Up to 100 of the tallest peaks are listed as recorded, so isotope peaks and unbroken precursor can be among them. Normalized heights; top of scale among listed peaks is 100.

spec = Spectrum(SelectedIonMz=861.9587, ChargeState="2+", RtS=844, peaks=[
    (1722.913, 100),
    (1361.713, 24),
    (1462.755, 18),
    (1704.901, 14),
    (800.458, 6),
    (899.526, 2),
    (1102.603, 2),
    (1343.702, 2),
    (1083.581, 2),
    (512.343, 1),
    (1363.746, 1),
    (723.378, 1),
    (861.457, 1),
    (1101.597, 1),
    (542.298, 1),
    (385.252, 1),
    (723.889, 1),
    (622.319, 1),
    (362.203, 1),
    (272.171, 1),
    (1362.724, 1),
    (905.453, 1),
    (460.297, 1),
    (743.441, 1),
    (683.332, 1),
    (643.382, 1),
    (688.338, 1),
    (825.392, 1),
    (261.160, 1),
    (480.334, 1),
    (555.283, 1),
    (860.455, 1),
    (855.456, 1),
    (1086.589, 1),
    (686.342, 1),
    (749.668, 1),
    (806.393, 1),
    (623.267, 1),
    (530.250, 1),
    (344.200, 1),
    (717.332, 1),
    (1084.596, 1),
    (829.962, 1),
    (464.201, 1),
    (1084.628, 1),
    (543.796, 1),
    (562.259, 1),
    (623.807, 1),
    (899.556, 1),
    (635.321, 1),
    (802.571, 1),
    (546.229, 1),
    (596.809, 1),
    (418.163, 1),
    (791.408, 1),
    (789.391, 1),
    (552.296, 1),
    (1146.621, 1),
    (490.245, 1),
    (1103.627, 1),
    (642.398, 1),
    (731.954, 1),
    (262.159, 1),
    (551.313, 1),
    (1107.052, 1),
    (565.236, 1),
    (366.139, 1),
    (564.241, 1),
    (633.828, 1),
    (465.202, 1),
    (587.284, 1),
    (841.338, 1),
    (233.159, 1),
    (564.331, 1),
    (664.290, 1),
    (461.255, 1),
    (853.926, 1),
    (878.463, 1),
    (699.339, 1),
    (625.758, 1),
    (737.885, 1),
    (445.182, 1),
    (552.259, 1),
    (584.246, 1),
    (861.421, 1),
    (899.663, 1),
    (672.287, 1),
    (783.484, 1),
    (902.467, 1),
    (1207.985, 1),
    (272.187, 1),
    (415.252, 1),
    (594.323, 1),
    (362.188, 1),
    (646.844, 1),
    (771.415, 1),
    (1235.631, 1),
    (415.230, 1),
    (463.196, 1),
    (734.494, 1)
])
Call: FITPYW(ox)VGTEKLPR
Probability: 40%
Neutral mass: 1721.903 Da
What each peak is:
y2 272.171
y3 385.252
y6 743.441
y7 800.458
y8 899.526
y9 1101.597
y11 1361.713
y12 1462.755
b2 261.160
b3 362.203
b5 622.319
y9-H2O 1083.581
y9-H2O^2+ 542.298
y11-H2O 1343.702
b7-H2O 905.453
a5 594.323
parent 1722.913
int. PYW(ox) 463.196
int. PYW(ox)V 562.259
int. TPYW(ox) 564.241
y9 isotope 1102.603
y11 isotope 1362.724

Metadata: Digest: trypsin. MS2 spectra: CID, acquired on timsTOF Pro.